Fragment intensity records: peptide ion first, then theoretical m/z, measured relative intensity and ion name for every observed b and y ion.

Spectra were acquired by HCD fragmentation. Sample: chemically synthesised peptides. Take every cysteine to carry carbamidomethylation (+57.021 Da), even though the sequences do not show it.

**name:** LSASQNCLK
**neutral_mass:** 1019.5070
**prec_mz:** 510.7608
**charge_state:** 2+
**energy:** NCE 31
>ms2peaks
907.4302[100%] y8
820.3982[96%] y7
749.3610[68%] y6
201.1234[33%] b2
534.2704[25%] y4
662.3290[20%] y5
420.2275[11%] y3
147.1128[9%] y1
375.1842[7%] y6++
410.7027[5%] y7++
260.1969[4%] y2
454.2187[3%] y8++
331.6682[2%] y5++
761.3246[2%] b7
272.1605[1%] b3
359.1925[1%] b4
//

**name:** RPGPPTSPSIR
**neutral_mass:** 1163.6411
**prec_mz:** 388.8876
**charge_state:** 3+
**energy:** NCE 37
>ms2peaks
311.1826[100%] b3
472.2878[42%] y4
254.1611[26%] b2
375.2350[25%] y3
175.1190[20%] y1
559.3198[13%] y5
236.6475[12%] y4++
408.2354[10%] b4
204.6213[8%] b4++
288.2030[5%] y2
660.3675[5%] y6
757.4203[4%] y7
280.1635[3%] y5++
606.3358[3%] b6
253.1477[2%] b5++
//

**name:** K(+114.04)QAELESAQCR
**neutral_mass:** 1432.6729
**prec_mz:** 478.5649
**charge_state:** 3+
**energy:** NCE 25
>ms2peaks
621.2773[100%] y5
571.2834[53%] b4
463.2082[51%] y3
684.3675[50%] b5
534.2453[32%] y4
750.3199[21%] y6
813.4101[20%] b6
335.1496[16%] y2
311.1423[14%] y5++
442.2408[7%] b3
267.6263[6%] y4++
371.2037[6%] b2
407.2087[6%] b6++
342.6874[5%] b5++
450.7247[5%] b7++
900.4421[5%] b7
175.1190[4%] y1
232.1077[4%] y3++
286.1454[4%] b4++
863.4040[3%] y7
375.6636[2%] y6++
432.2056[2%] y7++
971.4792[1%] b8
//

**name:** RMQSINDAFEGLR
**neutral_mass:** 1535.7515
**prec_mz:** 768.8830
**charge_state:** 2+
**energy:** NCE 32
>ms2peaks
692.3726[100%] y6
845.3934[82%] b7
175.1190[45%] y1
345.2245[45%] y3
1192.5415[27%] b10
916.4305[18%] b8
1249.5630[18%] b11
1380.6576[18%] y12
1063.4989[9%] b9
1121.5586[9%] y10
1362.6471[9%] b12
//

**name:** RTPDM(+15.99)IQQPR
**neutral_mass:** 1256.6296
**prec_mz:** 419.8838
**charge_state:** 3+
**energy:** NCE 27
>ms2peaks
528.2889[100%] y4
617.2712[87%] b5
470.2358[68%] b4
400.2303[52%] y3
272.1717[31%] y2
309.1392[30%] b5++
641.3729[27%] y5
258.1561[14%] b2
730.3552[13%] b6
175.1190[11%] y1
235.6215[4%] b4++
321.1901[3%] y5++
365.6812[3%] b6++
858.4138[3%] b7
264.6481[2%] y4++
136.5895[1%] y2++
429.7105[1%] b7++
452.2213[1%] y7++
//

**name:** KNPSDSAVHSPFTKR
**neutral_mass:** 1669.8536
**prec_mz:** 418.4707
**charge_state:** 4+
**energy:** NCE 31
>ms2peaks
436.7405[100%] y7++
648.3828[100%] y5
735.4148[61%] y6
476.9125[57%] y13+++
666.3387[43%] y12++
404.2616[36%] y3
368.2110[32%] y6++
486.2747[32%] y8++
175.1190[29%] y1
291.4961[29%] y7+++
542.2569[29%] b5
565.3093[29%] y10++
324.6950[25%] y5++
622.8228[21%] y11++
700.3260[21%] b7
243.1452[18%] b2
377.2086[18%] y10+++
521.7933[18%] y9++
551.3300[18%] y4
303.2139[14%] y2
324.5189[14%] y8+++
629.2889[14%] b6
872.4737[14%] y7
427.2299[7%] b4
340.1979[4%] b3
512.2463[4%] b10++
//

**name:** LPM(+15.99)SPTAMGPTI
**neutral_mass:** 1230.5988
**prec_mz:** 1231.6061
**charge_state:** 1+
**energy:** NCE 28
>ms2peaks
845.3896[100%] b8
787.4019[70%] y8
902.4110[45%] b9
874.4339[42%] y9
714.3491[38%] b7
1118.5221[37%] y11
643.3120[31%] b6
1100.5115[21%] b11
445.2115[12%] b4
518.2643[11%] y5
//

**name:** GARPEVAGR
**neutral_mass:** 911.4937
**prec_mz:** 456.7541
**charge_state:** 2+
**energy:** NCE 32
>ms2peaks
628.3413[100%] y6
285.1670[38%] b3
314.6743[24%] y6++
402.2459[22%] y4
175.1190[21%] y1
511.2623[19%] b5
738.3893[17%] b8
610.3307[16%] b6
681.3679[16%] b7
129.0659[15%] b2
303.1775[7%] y3
531.2885[6%] y5
392.7249[4%] y7++
232.1404[3%] y2
305.6690[3%] b6++
428.2434[1%] y8++
//